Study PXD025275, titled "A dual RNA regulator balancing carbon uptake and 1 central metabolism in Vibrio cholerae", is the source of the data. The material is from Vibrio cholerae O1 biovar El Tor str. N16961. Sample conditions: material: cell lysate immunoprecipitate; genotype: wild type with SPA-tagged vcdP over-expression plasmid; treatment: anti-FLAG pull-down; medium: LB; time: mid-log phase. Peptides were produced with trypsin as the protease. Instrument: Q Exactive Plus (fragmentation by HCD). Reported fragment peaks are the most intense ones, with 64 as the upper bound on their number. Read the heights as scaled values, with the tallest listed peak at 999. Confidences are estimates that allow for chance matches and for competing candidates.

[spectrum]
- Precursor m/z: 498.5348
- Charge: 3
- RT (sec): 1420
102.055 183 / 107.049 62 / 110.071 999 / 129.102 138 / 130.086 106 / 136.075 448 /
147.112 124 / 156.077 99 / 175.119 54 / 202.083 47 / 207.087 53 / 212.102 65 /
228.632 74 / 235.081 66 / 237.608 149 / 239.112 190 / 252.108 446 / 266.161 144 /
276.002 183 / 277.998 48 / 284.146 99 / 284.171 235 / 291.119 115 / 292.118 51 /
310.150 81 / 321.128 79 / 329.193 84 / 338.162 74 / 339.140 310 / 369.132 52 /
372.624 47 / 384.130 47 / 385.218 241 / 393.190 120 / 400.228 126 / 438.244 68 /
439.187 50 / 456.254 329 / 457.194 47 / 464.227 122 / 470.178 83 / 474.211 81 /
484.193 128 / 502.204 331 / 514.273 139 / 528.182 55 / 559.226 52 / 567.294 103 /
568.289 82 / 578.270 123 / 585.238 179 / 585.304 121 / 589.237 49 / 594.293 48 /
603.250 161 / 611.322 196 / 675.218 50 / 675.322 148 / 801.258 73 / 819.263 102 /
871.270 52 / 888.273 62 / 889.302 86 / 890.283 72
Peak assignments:
y1 +R 175.119
y3 +AM[Oxidation] 393.190
y4 +A 464.227
y5 +N 578.270
y6 +P 675.322
y6++ 338.162
b3 +DMH 384.130
b5 +SG 528.182
b6 +M[Oxidation] 675.218
b8 +SG 819.263
y3-CH4SO 329.193
y4-CH4SO 400.228
y5-CH4SO 514.273
y6-CH4SO 611.322
b7-H2O++ 372.624
b8-H2O 801.258
imm(H) 110.071
Interpretation: DMHSGM[Oxidation]SGPNAAM[Oxidation]R 0.98
PTMs: oxidation on M6 and oxidation on M13 | Explained intensity: 30% | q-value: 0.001 | Species: Vibrio cholerae | Precursor neutral mass: 1492.583 Da | Order not fixed by the main ion series: D1-H3, S4-G5, S7-G8, A12-M13